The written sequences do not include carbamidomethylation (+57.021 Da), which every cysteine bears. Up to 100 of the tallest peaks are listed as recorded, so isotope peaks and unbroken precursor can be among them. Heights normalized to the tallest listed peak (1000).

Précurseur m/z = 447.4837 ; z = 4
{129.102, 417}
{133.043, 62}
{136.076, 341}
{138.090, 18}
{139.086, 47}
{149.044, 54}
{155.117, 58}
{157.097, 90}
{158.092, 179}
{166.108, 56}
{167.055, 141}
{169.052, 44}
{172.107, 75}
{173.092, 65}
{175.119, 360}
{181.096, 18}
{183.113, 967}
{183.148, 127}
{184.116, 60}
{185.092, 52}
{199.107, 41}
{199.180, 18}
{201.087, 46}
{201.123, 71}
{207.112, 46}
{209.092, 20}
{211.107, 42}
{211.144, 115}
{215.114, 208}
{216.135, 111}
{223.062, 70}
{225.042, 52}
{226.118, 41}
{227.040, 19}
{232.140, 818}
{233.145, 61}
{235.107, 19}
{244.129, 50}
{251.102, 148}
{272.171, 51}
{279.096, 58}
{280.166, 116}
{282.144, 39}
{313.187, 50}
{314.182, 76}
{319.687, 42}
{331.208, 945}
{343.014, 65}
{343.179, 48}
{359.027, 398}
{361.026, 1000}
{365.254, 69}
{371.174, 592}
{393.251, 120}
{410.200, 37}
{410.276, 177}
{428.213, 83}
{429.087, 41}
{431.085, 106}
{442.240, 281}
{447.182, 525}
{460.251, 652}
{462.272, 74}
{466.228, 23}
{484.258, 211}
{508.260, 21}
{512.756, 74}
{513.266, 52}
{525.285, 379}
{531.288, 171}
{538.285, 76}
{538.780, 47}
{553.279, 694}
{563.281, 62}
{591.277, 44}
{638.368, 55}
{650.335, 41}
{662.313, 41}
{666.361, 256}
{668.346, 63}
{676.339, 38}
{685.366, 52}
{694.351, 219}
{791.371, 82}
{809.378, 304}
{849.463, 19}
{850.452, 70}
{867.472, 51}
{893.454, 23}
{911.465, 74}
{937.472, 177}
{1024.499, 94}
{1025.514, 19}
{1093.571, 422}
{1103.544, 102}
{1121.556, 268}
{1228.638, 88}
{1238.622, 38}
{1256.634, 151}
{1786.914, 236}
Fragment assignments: y1-NH3 158.092, y3²⁺ 166.108, y1 175.119, internal APG 226.118, internal SPP 282.144, b4 313.187, y3-NH3 314.182, y3 331.208, internal PSAPG 410.200, b5-H2O 442.240, b5 460.251, y11²⁺ 513.266, y7-NH3 666.361, y9-H2O 849.463, y9-NH3 850.452, y9 867.472, y10-NH3 937.472, parent 1786.914
Interpretation: AGLAFTNSASSPPSAPGVR
Certainty: probable
Lower-ranked matches: none
Modifications: none; Molecular formula: C77H123N23O26; Matched intensity: 23%; Cleavages seen: 6 of 18; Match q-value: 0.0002; Protein: Isoform 5 of Protein associated with UVRAG as autophagy enhancer (RUBCNL, Q9H714-4); Residues: 576-594; Neutral mass: 1785.906 Da

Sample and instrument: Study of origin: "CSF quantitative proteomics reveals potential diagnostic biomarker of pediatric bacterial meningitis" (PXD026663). Sample species: Homo sapiens. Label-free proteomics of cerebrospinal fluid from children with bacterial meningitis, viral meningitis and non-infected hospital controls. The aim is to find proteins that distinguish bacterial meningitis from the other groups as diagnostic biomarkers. Conditions of this sample: material: cerebrospinal fluid. Protein digestion was performed with trypsin. Spectra from Q Exactive. Fragment m/z values are singly charged equivalents where a charge could be assigned, and as recorded otherwise.